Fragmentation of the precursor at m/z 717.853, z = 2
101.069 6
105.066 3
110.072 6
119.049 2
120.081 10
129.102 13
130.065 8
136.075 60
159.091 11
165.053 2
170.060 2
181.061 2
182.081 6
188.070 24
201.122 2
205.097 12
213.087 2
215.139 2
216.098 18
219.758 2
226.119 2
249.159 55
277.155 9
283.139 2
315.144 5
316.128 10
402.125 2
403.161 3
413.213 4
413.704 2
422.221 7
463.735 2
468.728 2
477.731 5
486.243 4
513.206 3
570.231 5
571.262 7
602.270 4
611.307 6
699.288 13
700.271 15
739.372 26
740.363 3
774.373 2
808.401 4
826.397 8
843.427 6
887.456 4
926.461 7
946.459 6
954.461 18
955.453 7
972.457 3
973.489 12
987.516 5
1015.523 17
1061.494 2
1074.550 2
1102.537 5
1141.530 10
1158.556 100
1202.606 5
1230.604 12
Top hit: LYPDRELQSQW
ID confidence: very high
PTMs: none; Bond coverage: 8 of 10; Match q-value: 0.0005; Protein match: Ethanolamine kinase 1 (ETNK1, Q9HBU6); Species: Homo sapiens; Measured neutral mass: 1433.691 Da; Stretches of unproven order: L1-Y2, R5-E6
What each peak is: 101.07: Q immonium, 136.08: Y immonium, 159.09: W immonium, 205.10: y1+, 213.09: int PD, 216.10: int QS, 249.16: a2+, 277.16: b2+, 315.14: y2-H2O+, 316.13: y2-NH3+, 403.16: y3-NH3+, 571.26: y9-NH3++, 611.31: int PDREL, 739.37: int PDRELQ, 774.37: b6+, 887.46: b7+, 946.46: y7+, 987.52: a8+, 1015.52: b8+, 1061.49: y8+, 1074.55: a9+, 1102.54: b9+, 1141.53: y9-NH3+, 1158.56: y9+, 1202.61: a10+, 1230.60: b10+

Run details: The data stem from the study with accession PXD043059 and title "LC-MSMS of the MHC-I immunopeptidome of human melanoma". Sample: Homo sapiens. Sample conditions: extract: MHC class I immunoprecipitated peptides. Proteolytic digestion was not part of the sample preparation. What were the spectra measured on? orbitrap.